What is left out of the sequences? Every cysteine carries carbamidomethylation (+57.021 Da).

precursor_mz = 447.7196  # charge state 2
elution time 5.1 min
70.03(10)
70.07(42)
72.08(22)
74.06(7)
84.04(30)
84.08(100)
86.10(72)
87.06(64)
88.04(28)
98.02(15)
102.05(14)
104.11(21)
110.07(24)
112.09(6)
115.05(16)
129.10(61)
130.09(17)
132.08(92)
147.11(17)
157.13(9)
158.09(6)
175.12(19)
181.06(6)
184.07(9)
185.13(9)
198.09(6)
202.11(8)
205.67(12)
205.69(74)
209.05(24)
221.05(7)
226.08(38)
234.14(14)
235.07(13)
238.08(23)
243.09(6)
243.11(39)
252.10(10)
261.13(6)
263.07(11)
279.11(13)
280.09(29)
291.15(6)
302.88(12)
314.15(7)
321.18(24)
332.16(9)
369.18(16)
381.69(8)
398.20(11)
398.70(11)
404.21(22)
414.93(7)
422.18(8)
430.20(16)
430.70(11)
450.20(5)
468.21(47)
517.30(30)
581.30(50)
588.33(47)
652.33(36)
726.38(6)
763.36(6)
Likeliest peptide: NQAIM[+15.9949]SSK (prob. 99%)
Calculated monoisotopic mass: 893.4277 Da | Precursor mass error: -3.4 ppm | Cleavages seen: 6 of 7 | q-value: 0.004 | Observed mass: 893.425 Da | Specificity: one end was not made by the enzyme | Order not fixed by the main ion series: N1-Q2
Assigned peaks:
70.03(10) unknown
70.07(42) unknown
72.08(22) unknown
74.06(7) unknown
84.04(30) imm Q-NH3
84.08(100) imm K-NH3
86.10(72) imm L/I
87.06(64) a1+
88.04(28) unknown
98.02(15) unknown
102.05(14) unknown
104.11(21) unknown
110.07(24) unknown
112.09(6) unknown
115.05(16) unknown
129.10(61) y1-H2O+
130.09(17) y1-NH3+
132.08(92) unknown
147.11(17) y1+
157.13(9) unknown
158.09(6) unknown
175.12(19) unknown
181.06(6) unknown
184.07(9) unknown
185.13(9) unknown
198.09(6) unknown
202.11(8) unknown
205.67(12) unknown
205.69(74) unknown
209.05(24) unknown
221.05(7) unknown
226.08(38) b2-NH3+
234.14(14) y2+
235.07(13) unknown
238.08(23) unknown
243.09(6) unknown
243.11(39) b2+
252.10(10) unknown
261.13(6) unknown
263.07(11) unknown
279.11(13) unknown
280.09(29) unknown
291.15(6) y5++
302.88(12) unknown
314.15(7) b3+
321.18(24) y3+
332.16(9) int. AIM[+15.9949]
369.18(16) unknown
381.69(8) y7-H2O++
398.20(11) unknown
398.70(11) unknown
404.21(22) y4-CH4SO+
414.93(7) unknown
422.18(8) unknown
430.20(16) unknown
430.70(11) unknown
450.20(5) y4-H2O+
468.21(47) y4+
517.30(30) y5-CH4SO+
581.30(50) y5+
588.33(47) y6-CH4SO+
652.33(36) y6+
726.38(6) unknown
763.36(6) y7-NH3+

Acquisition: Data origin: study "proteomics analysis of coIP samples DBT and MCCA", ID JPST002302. Biological source: Mus musculus. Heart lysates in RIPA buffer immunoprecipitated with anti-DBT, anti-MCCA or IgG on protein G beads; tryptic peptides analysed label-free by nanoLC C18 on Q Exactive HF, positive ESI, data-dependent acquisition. Sample details: genotype: wild type; treatment: anti-MCCA antibody pull-down. Proteolysis: trypsin. Which fragmentation method? HCD.